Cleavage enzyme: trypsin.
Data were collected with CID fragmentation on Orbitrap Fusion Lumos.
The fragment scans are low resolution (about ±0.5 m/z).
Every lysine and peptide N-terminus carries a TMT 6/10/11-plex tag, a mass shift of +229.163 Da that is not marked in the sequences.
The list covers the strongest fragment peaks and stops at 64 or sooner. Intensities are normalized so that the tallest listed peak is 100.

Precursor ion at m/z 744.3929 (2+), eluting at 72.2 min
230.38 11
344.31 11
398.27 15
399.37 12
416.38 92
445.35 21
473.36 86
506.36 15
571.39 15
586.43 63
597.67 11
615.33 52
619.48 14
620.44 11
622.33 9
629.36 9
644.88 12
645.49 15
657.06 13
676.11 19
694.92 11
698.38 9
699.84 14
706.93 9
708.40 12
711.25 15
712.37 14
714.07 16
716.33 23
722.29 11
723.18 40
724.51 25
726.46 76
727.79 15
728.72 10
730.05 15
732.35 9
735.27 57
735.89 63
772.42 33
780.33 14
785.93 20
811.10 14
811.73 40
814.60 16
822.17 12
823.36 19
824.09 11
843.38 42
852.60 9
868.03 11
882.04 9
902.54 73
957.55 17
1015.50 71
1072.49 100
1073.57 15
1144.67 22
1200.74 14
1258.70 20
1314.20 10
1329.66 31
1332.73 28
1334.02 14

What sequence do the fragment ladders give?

With m/z 744.3929 and charge 2+, the precursor has a neutral mass of 1486.771 Da.

y ladder, read from the C-terminal end, beginning with water plus a proton (19.018):
y 416.38: +397.36 = a gap (residues unknown)
y 645.49: +229.11 = possibly D + N, or Q + T (order not shown)
y 716.33: +70.84 = A
y 902.54: +186.21 = W
y 1015.50: +112.96 = L/I
y 1144.67: +129.17 = E
From the last y ion to the intact peptide (MH+): 343.11 = N with the terminal +229.16

The b ladder begins at 1.007 (a proton) and is read from the N-terminus:
b1 344.31: +343.30 = N with the terminal +229.16
b2 473.36: +129.05 = E
b3 586.43: +113.07 = L/I
b4 772.42: +185.99 = W
b5 843.38: +70.96 = A
b6 957.55: +114.17 = N
b7 1072.49: +114.94 = D
b8 1200.74: +128.25 = Q
From: last b ion; to: whole peptide (MH+ - H2O); difference: 269.03 = possibly L/I + R (order not shown)

These singly charged ions give only part of the sequence: NELWANDQ{269.03}. Read L as L or I.

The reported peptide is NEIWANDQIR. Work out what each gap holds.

269.03: IR, 269.185 by calculation
Its calculated mass is 1486.773 Da, and the precursor gives 1486.771.

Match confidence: 0.99
Peak annotations: b7 = 1072.49; y3 = 416.38; b2 = 473.36; y7 = 902.54; y8 = 1015.50; p-H2O^2 = 735.89; b3 = 586.43; b5 = 843.38; b4 = 772.42; y6 = 716.33; y9 = 1144.67; a2 = 445.35; b6 = 957.55; b7 13C = 1073.57; y5 = 645.49; y3-H2O = 398.27; b8 = 1200.74; b1 = 344.31; y6-H2O = 698.38